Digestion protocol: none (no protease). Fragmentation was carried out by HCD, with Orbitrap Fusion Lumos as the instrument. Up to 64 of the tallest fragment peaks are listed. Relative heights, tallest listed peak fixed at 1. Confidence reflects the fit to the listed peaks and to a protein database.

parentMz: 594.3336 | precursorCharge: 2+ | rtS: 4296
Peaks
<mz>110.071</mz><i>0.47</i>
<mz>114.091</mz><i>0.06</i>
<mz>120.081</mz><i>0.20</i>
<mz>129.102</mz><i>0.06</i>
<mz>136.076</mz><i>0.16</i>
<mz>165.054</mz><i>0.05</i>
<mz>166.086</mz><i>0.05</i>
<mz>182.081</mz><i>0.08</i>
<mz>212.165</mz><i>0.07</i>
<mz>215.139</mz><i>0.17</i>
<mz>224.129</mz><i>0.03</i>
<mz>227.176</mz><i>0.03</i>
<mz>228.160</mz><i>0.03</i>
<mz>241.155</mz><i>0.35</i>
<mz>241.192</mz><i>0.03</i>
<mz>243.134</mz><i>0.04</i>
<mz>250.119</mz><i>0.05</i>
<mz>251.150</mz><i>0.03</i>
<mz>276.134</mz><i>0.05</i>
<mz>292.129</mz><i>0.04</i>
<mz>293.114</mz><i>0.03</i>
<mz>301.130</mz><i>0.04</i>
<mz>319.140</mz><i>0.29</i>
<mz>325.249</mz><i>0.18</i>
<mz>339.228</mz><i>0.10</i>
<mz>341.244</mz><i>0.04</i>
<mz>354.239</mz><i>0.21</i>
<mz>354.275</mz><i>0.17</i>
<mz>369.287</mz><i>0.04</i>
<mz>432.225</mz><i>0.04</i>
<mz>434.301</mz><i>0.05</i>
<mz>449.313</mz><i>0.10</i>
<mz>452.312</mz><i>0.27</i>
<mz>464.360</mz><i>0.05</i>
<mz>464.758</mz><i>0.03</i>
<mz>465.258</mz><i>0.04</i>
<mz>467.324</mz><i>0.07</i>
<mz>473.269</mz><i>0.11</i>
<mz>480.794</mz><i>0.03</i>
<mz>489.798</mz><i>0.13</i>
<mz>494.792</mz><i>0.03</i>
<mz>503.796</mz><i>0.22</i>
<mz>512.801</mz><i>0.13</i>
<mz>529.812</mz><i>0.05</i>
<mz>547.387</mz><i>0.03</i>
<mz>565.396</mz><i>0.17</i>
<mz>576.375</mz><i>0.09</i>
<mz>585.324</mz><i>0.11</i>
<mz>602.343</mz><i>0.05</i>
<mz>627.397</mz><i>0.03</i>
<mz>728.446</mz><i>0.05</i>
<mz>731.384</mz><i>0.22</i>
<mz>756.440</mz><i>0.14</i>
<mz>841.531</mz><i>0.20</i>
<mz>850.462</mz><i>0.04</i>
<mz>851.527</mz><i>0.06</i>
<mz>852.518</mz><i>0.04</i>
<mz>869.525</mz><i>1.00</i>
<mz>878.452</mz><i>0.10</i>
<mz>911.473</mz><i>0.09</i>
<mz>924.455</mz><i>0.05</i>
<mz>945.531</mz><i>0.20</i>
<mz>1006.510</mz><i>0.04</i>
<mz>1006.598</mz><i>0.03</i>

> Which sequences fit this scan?
ELPRFILHY [near certain]

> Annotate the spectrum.
869.525 → b7
110.071 → immonium H
319.140 → y2
503.796 → b8++
120.081 → immonium F
841.531 → a7
945.531 → y7
215.139 → a2
136.076 → immonium Y
756.440 → b6
585.324 → precursor-H2O++
473.269 → y7++
182.081 → y1
728.446 → a6
529.812 → y8++
301.130 → y2-H2O
243.134 → b2
432.225 → y3
465.258 → y7-NH3++ isotope
627.397 → int. PRFIL
251.150 → int. LH
464.758 → y7-NH3++
494.792 → b8-H2O++
227.176 → int. IL

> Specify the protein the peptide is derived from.
PWWP domain-containing DNA repair factor 3B (PWWP3B, Q5H9M0), residues 377 to 385.

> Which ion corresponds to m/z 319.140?
The ion observed at m/z 319.140 is y2. It represents the last 2 residues (HY), charge 1+.

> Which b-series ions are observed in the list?
b2, b6, b7 and b8.

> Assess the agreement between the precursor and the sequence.
The error is +2.3 ppm, given a calculated m/z of 594.3322.